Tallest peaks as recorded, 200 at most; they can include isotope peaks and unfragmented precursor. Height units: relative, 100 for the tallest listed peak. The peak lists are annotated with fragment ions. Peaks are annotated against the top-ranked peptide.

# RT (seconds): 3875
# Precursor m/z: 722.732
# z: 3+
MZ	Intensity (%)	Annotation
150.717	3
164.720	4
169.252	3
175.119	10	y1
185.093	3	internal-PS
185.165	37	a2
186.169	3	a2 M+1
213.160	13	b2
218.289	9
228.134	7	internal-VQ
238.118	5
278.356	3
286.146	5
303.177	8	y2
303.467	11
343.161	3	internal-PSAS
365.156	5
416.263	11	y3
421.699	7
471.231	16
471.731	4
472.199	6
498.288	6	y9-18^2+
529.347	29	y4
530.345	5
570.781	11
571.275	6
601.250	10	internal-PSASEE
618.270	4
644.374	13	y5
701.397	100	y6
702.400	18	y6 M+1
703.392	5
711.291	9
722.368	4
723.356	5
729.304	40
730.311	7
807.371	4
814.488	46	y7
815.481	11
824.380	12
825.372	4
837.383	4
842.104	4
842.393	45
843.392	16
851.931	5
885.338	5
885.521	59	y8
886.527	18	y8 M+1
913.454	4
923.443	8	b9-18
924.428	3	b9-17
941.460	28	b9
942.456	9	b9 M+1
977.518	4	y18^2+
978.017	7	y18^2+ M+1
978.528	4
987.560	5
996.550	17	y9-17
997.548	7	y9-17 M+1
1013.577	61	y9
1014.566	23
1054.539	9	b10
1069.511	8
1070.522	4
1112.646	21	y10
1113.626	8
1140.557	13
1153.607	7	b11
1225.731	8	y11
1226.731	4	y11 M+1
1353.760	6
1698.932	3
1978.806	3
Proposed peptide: VIPSASEEQLVQALGDLLQR
Reliability: 0.99
Explained intensity: 62% | Cleavages seen: 12 of 19 | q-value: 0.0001 | Order not shown by the fragments: V1-I2, P3-Q9

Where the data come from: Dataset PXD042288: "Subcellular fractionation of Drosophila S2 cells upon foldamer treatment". Sampled organism(s): Drosophila melanogaster. Conditions of this sample: material: cultured cells; medium: Schneider's Drosophila medium; time: 48 h. Digestion enzyme: trypsin. Instrument: Q Exactive HF, HCD.